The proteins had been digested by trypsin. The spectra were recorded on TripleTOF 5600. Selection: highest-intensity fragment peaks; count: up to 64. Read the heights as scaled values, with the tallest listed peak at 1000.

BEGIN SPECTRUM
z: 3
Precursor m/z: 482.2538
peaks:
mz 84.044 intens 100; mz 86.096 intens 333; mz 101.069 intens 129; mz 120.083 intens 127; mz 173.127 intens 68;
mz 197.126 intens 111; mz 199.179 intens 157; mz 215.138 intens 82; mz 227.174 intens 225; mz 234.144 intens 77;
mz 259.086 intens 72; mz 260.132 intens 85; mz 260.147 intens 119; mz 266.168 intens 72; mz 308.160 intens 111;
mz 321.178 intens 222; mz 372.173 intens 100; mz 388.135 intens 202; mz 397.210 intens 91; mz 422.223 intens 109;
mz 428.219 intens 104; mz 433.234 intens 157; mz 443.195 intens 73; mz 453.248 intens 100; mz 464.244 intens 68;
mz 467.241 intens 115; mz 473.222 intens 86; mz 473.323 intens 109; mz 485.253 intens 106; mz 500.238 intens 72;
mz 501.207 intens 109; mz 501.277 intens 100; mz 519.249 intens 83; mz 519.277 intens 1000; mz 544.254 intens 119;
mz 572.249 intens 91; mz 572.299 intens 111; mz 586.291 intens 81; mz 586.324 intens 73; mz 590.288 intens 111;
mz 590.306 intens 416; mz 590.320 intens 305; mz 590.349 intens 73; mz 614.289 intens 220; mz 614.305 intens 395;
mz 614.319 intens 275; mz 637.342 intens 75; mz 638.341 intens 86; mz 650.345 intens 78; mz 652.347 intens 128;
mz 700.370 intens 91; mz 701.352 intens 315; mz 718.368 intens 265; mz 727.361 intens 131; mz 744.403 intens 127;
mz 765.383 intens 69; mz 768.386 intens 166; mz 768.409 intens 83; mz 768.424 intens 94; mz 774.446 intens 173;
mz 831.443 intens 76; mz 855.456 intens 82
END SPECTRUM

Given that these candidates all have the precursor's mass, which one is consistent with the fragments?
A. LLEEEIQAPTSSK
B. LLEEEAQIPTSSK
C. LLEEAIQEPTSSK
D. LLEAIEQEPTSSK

The answer is A. Matched b and y fragment ions: 12 for A, 9 for B, 7 for C and 6 for D.

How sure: 99%
Explained peaks: 84.044 = immonium E-H2O, 86.096 = immonium L/I, 199.179 = a2, 227.174 = b2, 234.144 = y2, 260.147 = y5 2+, 321.178 = y3, 372.173 = int(LEE), 388.135 = int(EEE), 422.223 = y4, 467.241 = b4-H2O, 485.253 = b4, 500.238 = int(EEIQ), 519.277 = y5, 572.299 = y6-H2O, 590.320 = y6, 614.305 = b5, 700.370 = y7-H2O, 701.352 = y7-NH3, 718.368 = y7, 831.443 = y8, 855.456 = b7